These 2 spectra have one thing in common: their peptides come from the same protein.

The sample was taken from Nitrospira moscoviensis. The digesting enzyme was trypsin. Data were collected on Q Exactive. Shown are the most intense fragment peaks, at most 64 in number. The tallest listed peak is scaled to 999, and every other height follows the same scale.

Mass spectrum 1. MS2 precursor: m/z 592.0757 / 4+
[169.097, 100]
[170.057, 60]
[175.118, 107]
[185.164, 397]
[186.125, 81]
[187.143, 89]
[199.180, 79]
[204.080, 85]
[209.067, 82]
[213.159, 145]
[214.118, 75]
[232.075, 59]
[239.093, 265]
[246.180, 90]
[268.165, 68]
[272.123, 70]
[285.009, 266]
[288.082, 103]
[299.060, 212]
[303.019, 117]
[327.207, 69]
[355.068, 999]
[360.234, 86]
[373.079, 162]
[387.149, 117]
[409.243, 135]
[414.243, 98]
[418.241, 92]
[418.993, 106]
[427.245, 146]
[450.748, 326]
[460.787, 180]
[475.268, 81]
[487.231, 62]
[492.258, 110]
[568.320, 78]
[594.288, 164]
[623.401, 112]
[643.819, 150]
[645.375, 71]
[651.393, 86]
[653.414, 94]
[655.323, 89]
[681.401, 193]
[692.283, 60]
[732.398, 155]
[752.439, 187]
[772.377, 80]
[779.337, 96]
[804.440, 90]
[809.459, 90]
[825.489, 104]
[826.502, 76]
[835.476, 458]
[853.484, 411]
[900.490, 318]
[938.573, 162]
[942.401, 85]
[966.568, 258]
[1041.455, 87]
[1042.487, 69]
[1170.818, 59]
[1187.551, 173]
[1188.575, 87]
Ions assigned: y2 +VK 246.180, y3 +Y 409.243, y5 +HV 645.375, y6 +S 732.398, y8 +PA 900.490, y8++ 450.748, y11 +GDD 1187.551, y11++ 594.288, y12++ +V 643.819, b4 414.243, b6 +PG 568.320, b7 +L 681.401, b8 +A 752.439, b9 +T 853.484, b9++ 427.245, b10 +I 966.568, b9-H2O 835.476, b9-H2O++ 418.241, a9 825.489, a10 938.573, internal PGL 268.165, internal VGD 272.123, internal GDD 288.082, internal VGDD 387.149, internal SHVY 487.231, internal PASHV 492.258
Assignment: SGIRPGLATILVGDDPASHVYVK
Certainty: almost certain
Lower-ranked matches: none

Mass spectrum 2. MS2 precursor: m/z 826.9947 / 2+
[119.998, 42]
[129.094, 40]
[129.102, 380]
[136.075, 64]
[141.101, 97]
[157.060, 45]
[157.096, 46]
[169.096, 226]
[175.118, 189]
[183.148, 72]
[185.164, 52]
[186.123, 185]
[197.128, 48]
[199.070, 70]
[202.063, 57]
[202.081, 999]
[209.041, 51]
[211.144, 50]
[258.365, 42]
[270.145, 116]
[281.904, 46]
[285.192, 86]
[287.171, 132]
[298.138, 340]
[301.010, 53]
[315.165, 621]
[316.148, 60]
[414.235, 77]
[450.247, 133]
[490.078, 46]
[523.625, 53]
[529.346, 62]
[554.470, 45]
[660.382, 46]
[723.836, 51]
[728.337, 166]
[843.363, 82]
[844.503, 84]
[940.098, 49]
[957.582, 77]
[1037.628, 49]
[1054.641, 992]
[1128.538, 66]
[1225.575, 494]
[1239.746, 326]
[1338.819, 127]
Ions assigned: y1 +R 175.118, y4 +LLQ 529.346, y5 +M 660.382, y7 +AL 844.503, y8 +L 957.582, y9 +P 1054.641, y11 +GK 1239.746, y12 +V 1338.819, b2 +SN 202.081, b3 +I 315.165, b4 +V 414.235, y9-NH3 1037.628, b3-NH3 298.138, a3 287.171, internal VG-CO 129.102, internal VG 157.096, internal PL-CO 183.148, internal GK 186.123, internal PL 211.144, internal VGK 285.192
Assignment: SNIVGKPLALMLLQR
Certainty: almost certain
Lower-ranked matches: none
Further peaks fit a co-eluting peptide: VSEIPATIDYDAFGR [z=2] - b3 316.148, y6 728.337, y7 843.363, y11 1225.575

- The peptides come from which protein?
  Bifunctional protein FolD (folD, A0A0K2G8C4).

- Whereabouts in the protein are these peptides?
  SGIRPGLATILVGDDPASHVYVK (30-52), SNIVGKPLALMLLQR (168-182).

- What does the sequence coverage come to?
  Coverage = 38/286 residues = 13%.